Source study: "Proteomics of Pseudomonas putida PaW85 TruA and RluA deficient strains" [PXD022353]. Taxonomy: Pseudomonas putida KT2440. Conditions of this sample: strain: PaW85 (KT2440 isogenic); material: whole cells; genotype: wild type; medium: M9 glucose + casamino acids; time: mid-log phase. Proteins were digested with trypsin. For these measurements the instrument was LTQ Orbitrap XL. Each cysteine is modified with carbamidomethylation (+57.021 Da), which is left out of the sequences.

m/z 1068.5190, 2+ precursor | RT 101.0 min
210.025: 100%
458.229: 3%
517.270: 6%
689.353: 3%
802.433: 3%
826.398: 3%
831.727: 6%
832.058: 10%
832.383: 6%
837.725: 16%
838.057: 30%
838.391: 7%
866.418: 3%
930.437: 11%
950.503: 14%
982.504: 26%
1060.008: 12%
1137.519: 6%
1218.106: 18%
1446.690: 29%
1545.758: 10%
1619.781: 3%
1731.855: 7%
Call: IYQGEVSTFEPRPDQNQK
Certainty: very likely
Chemical formula: C93H142N26O32 | Error: -2.3 ppm | Intensity explained: 32% | Cleavages seen: 6 of 17 | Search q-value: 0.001 | Measured neutral mass: 2135.023 Da
Annotation:
m/z 517.27: y4
m/z 982.50: y8
m/z 1446.69: y12
m/z 1545.76: y13 +V
m/z 866.42: y15^2 +GE
m/z 930.44: y16^2 +Q
m/z 1619.78: b14
m/z 1137.52: b10-NH3
m/z 1060.01: p-NH3^2